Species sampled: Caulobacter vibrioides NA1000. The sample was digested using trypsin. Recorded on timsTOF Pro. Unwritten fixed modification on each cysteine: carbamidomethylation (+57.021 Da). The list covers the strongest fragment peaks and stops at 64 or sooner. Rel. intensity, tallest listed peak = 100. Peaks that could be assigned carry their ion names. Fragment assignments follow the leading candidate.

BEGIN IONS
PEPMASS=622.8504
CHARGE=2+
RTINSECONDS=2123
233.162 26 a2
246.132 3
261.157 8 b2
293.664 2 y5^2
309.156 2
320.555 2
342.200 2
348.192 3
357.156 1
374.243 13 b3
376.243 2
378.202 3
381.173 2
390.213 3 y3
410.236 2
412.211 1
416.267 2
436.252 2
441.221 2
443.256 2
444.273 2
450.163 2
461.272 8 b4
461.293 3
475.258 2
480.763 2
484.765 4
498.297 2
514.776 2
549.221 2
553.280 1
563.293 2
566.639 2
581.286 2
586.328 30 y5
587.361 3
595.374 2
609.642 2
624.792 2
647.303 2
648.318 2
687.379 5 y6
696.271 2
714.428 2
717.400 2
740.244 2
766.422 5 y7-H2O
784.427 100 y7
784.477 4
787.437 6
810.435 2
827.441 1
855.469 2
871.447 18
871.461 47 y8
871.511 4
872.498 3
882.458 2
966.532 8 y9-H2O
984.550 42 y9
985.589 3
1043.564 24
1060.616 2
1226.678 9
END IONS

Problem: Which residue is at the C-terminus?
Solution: The residue is arginine (R).

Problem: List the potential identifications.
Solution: FILSPTPVTNR
Match probability: 0.99
Close rivals: none found

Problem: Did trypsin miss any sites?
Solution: No, none.